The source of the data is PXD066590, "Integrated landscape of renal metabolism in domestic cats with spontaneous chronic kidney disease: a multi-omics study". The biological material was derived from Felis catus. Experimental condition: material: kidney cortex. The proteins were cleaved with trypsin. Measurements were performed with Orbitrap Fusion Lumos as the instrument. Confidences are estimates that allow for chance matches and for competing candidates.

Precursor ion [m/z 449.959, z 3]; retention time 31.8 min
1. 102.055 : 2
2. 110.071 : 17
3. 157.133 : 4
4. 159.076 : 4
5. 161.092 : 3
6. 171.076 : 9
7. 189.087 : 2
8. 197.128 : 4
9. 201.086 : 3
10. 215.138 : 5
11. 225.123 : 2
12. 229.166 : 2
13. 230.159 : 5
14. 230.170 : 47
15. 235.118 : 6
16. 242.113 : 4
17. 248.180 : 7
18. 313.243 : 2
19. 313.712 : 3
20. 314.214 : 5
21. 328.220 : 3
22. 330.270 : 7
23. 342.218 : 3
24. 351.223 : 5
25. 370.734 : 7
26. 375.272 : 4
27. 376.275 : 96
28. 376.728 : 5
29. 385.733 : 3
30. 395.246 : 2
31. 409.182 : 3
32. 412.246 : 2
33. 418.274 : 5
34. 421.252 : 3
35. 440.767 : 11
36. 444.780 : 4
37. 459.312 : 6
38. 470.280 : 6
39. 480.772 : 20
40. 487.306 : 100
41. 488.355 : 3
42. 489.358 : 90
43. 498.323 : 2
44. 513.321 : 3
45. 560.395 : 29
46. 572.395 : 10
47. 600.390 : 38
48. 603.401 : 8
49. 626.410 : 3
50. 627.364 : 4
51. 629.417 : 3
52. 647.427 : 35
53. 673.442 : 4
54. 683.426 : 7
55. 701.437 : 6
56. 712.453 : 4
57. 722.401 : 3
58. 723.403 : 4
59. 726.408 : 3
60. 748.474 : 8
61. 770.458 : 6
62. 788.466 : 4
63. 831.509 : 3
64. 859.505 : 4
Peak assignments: [(102.055, "imm. E"), (159.076, "int(SA)"), (161.092, "int(TS-CO)"), (171.076, "int(TS-H2O)"), (189.087, "int(TS)"), (197.128, "int(LT-H2O)"), (215.138, "int(LT)"), (230.170, "whole tag"), (330.270, "a1"), (342.218, "b4-H2O++"), (351.223, "b4++"), (376.275, "y1"), (385.733, "b5-H2O++"), (421.252, "b6-H2O++"), (459.312, "a2"), (470.280, "b2-NH3"), (487.306, "b2"), (489.358, "y2"), (560.395, "y3"), (572.395, "a3"), (600.390, "b3"), (629.417, "y4-H2O"), (647.427, "y4"), (673.442, "a4"), (683.426, "b4-H2O"), (701.437, "b4"), (748.474, "y5"), (770.458, "b5-H2O"), (788.466, "b5"), (831.509, "a6"), (859.505, "b6")]
Suggested sequence: K(+229.16)ELTSALK(+229.16) (confidence 75%); or (+229.16)-KELTSALK(+229.16) (confidence 15%)
Too few site-determining ions to place the modification firmly.
Protein: Annexin (ANXA2, A0ABI8A2I2)
Species: Felis catus
Measured neutral mass: 1346.855 Da